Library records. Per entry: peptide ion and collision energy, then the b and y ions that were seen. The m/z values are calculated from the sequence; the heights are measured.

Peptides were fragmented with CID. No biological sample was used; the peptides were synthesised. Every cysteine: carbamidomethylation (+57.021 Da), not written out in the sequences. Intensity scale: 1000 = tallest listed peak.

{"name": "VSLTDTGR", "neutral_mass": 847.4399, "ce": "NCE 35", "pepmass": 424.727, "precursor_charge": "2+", "mz": [175.119,187.108,232.140,300.192,331.677,333.188,375.193,401.239,448.215,516.266,549.263,617.314,662.347,674.336,749.379], "rel": [85,310,28,42,310,155,56,155,338,70,817,14,1000,85,253], "ion": ["y1","b2","y2","b3","y6(2+)","y3","y7(2+)","b4","y4","b5","y5","b6","y6","b7","y7"]}

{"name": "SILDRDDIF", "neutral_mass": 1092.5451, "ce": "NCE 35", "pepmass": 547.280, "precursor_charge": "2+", "mz": [166.086,201.123,279.170,314.207,408.198,429.234,447.222,464.740,503.764,509.224,585.336,665.325,780.352,815.389,893.436,928.473], "rel": [200,450,75,50,100,150,1000,350,350,75,50,125,200,175,400,975], "ion": ["y1","b2","y2","b3","b7(2+)","b4","y7(2+)","b8(2+)","y8(2+)","y4","b5","y5","y6","b7","y7","b8"]}

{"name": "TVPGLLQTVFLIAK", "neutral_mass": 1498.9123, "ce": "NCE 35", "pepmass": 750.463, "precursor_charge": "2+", "mz": [468.282,591.386,650.405,690.455,709.424,791.503,810.472,909.540,919.561,1032.645,1056.609,1145.729,1169.693,1202.751,1282.777,1299.803], "rel": [19,58,1000,58,38,115,19,38,250,269,38,19,38,38,77,461], "ion": ["b5","y5","y12(2+)","y6","b7","y7","b8","b9","y8","y9","b10","y10","b11","y11","b12","y12"]}

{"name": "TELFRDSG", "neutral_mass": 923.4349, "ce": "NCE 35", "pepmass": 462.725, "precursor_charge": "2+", "mz": [231.098,344.182,347.680,425.209,434.199,491.250,581.268,647.351,694.352,762.378,823.394], "rel": [550,150,60,140,110,30,380,30,1000,20,10], "ion": ["b2","b3","y6(2+)","b7(2+)","y4","b4","y5","b5","y6","b6","y7"]}

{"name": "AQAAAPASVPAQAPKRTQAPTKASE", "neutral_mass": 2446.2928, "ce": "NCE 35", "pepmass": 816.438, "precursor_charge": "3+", "mz": [271.140,342.177,413.214,703.362,840.955,890.489,934.005,969.524,1018.050,1053.569,1089.087,1124.606], "rel": [10,10,40,20,40,20,30,20,1000,180,130,220], "ion": ["b3","b4","b5","y7","y16(2+)","y17(2+)","y18(2+)","y19(2+)","y20(2+)","y21(2+)","y22(2+)","y23(2+)"]}

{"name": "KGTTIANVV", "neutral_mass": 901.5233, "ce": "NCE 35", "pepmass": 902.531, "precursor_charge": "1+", "mz": [388.219,501.303,572.340,616.366,686.383,774.436,785.452], "rel": [10,130,210,10,130,20,1000], "ion": ["b4","b5","b6","y6","b7","y8","b8"]}

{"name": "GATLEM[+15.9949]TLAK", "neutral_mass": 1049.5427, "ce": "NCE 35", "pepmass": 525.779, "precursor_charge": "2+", "mz": [218.150,230.114,331.234,343.198,411.225,432.282,461.749,472.240,579.317,619.276,708.360,821.444,833.407,904.444,922.491], "rel": [167,111,56,111,111,111,1000,222,167,56,722,222,278,222,56], "ion": ["y2","b3","y3","b4","y7(2+)","y4","y8(2+)","b5","y5","b6","y6","y7","b8","b9","y8"]}

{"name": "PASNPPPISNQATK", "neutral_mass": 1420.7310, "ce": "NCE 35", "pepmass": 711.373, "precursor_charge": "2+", "mz": [256.129,319.198,370.172,429.738,447.256,467.225,478.264,526.790,561.299,564.278,583.812,627.328,648.331,662.846,774.414,858.468,955.521,975.489,1052.573,1103.548,1166.616,1174.585,1253.648,1275.633], "rel": [30,20,240,20,20,100,90,720,70,20,100,40,130,30,40,110,460,10,1000,10,50,20,70,20], "ion": ["b3","y3","b4","y8(2+)","y4","b5","y9(2+)","y10(2+)","y5","b6","y11(2+)","y12(2+)","y6","y13(2+)","b8","y8","y9","b10","y10","b11","y11","b12","y12","b13"]}

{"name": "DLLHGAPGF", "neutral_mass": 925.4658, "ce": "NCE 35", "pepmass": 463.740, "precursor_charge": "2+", "mz": [166.086,223.108,229.118,320.160,352.690,381.201,479.261,607.320,698.362,704.373,761.394], "rel": [60,20,20,880,50,20,20,1000,40,20,130], "ion": ["y1","y2","b2","y3","b7(2+)","b8(2+)","b4","b6","y7","b7","b8"]}

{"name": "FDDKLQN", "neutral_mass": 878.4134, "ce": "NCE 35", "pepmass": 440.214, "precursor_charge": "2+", "mz": [133.061,251.653,261.119,263.103,374.203,378.130,502.298,506.225,617.325,619.309,732.352,747.367], "rel": [150,10,80,430,140,70,60,30,1000,100,230,730], "ion": ["y1","y4(2+)","y2","b2","y3","b3","y4","b4","y5","b5","y6","b6"]}

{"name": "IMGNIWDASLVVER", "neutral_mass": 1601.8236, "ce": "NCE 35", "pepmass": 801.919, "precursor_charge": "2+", "mz": [245.132,302.153,304.162,403.230,416.196,502.298,529.280,615.382,651.346,679.857,702.414,715.360,745.377,773.452,830.387,888.479,901.424,988.456,1074.558,1101.540,1187.642,1200.608,1299.677,1301.685,1358.706,1428.719], "rel": [10,10,50,130,90,140,160,80,20,40,180,50,60,200,40,320,50,20,1000,40,90,70,40,30,170,10], "ion": ["b2","b3","y2","y3","b4","y4","b5","y5","y11(2+)","y12(2+)","y6","b6","y13(2+)","y7","b7","y8","b8","b9","y9","b10","y10","b11","b12","y11","y12","b13"]}

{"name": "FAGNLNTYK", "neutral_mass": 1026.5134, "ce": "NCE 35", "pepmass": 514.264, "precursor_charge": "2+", "mz": [147.113,219.113,276.134,310.176,390.177,405.211,411.224,440.730,503.261,525.267,617.304,638.351,718.352,752.394,809.415,880.452,881.415], "rel": [10,280,30,60,60,20,60,30,40,180,10,140,10,60,1000,130,70], "ion": ["y1","b2","b3","y2","b4","y7(2+)","y3","y8(2+)","b5","y4","b6","y5","b7","y6","y7","y8","b8"]}